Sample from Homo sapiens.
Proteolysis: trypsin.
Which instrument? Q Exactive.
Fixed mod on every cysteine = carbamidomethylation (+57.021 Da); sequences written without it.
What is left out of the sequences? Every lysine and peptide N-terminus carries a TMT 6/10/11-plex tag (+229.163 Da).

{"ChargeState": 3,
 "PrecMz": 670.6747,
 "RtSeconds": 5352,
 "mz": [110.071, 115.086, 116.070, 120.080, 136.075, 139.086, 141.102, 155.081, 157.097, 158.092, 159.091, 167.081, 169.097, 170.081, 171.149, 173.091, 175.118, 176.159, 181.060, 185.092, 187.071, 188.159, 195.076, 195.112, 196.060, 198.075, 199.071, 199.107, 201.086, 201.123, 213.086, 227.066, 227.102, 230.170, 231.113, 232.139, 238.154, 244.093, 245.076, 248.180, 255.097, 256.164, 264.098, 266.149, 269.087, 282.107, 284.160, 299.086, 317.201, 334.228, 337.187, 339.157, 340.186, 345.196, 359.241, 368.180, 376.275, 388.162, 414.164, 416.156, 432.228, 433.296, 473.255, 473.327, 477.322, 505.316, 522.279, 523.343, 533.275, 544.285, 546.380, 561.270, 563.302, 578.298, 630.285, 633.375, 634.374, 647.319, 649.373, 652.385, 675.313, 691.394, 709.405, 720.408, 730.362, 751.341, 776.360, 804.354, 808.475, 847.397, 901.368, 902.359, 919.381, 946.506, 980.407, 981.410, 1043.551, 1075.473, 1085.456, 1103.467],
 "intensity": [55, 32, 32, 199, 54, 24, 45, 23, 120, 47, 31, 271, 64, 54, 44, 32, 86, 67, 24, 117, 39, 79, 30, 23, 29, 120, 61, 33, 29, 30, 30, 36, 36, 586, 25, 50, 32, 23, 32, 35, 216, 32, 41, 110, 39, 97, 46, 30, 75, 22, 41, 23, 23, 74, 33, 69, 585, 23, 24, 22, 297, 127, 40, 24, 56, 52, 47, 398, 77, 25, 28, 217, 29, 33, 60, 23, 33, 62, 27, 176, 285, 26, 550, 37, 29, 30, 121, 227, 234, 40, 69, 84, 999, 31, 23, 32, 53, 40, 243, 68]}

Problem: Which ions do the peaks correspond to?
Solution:
| m/z | ion |
|---|---|
| 120.080 | imm(F) |
| 157.097 | internal VG |
| 167.081 | internal PS-H2O |
| 185.092 | internal PS |
| 187.071 | internal GE |
| 213.086 | internal DP |
| 227.066 | internal DE-H2O |
| 230.170 | tag ion |
| 244.093 | internal EN |
| 245.076 | internal DE |
| 256.164 | internal VVG |
| 266.149 | internal PSV-H2O |
| 284.160 | internal PSV |
| 317.201 | b1 |
| 376.275 | y1 |
| 432.228 | b2 |
| 523.343 | y2 |
| 533.275 | a3 |
| 561.270 | b3 |
| 634.374 | y3-H2O |
| 647.319 | a4 |
| 652.385 | y3 |
| 675.313 | b4 |
| 691.394 | y4-H2O |
| 709.405 | y4 |
| 776.360 | a5 |
| 804.354 | b5 |
| 808.475 | y5 |
| 901.368 | b6-H2O |
| 902.359 | b6-NH3 |
| 919.381 | b6 |
| 1075.473 | a8 |
| 1085.456 | b8-H2O |
| 1103.467 | b8 |

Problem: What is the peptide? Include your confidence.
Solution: {"SDENEDPSVVGEFK": "near certain, 99%"}